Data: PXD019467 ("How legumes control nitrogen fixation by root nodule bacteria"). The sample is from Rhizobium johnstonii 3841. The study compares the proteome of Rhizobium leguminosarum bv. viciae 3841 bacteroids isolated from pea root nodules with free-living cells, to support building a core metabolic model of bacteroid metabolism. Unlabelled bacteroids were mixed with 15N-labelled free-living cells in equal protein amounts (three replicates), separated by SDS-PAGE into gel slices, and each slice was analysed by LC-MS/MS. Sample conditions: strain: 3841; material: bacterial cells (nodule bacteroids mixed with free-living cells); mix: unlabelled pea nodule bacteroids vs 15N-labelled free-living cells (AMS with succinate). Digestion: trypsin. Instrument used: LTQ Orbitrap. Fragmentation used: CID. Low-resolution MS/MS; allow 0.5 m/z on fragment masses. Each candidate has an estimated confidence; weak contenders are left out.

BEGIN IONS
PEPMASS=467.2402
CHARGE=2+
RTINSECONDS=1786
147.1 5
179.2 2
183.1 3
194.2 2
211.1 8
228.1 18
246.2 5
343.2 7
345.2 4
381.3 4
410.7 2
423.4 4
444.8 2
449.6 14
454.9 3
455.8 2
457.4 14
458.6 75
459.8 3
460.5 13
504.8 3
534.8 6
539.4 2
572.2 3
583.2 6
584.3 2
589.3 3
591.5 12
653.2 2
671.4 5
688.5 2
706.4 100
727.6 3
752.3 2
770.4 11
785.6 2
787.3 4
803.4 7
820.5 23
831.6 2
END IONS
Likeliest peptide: LNDMDVVK - 99%
Share of listed intensity explained: 77%; Bond coverage: 7 of 7; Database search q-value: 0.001; Protein: 2,3,4,5-tetrahydropyridine-2,6-dicarboxylate N-succinyltransferase (dapD, Q1MM74); Protein positions: 74-81; Protein's organism: Rhizobium johnstonii
Explained peaks: 147.1 y1; 211.1 b2-NH3; 228.1 b2; 246.2 y2; 343.2 b3; 345.2 y3; 458.6 prec-H2O++; 460.5 y4; 572.2 b5-NH3; 589.3 b5; 591.5 y5; 706.4 y6; 770.4 b7-NH3; 787.3 b7; 803.4 y7-NH3; 820.5 y7